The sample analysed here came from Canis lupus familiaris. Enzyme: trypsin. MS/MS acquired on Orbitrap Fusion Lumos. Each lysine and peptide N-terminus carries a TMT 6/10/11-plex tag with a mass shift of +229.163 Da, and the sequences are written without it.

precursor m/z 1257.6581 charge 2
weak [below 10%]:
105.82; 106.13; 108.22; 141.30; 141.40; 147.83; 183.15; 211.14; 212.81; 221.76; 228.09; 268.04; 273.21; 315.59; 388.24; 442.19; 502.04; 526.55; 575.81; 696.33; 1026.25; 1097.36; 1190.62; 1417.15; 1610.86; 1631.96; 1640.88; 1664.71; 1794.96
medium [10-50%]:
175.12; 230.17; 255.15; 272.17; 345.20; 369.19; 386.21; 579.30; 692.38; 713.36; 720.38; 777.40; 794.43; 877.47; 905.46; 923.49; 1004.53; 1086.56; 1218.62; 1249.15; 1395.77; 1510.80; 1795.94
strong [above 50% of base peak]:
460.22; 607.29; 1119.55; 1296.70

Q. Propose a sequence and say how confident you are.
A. DDFLGQVDVPLYPLPTENPR (near certain)

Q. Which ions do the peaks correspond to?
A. 1119.55 (b_8), 460.22 (b_2), 1296.70 (y_11), 607.29 (b_3), 923.49 (y_8), 905.46 (b_6), 720.38 (b_4), 1395.77 (y_12), 777.40 (b_5), 713.36 (y_6), 345.20 (b_1), 1218.62 (b_9), 692.38 (a_4), 272.17 (y_2), 255.15 (y_2-NH3), 1086.56 (y_9), 230.17 (intact tag), 386.21 (y_3), 579.30 (a_3), 1004.53 (b_7), 877.47 (a_6), 1510.80 (y_13), 1249.15 (p-NH3²⁺), 369.19 (y_3-NH3), 175.12 (y_1), 1190.62 (a_9), 442.19 (int. PTEN), 211.14 (int. PL), 1794.96 (y_16), 183.15 (int. PL-CO), 696.33 (y_6-NH3)

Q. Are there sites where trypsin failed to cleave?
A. No missed cleavages.

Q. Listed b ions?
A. b1, b2, b3, b4, b5, b6, b7, b8 and b9.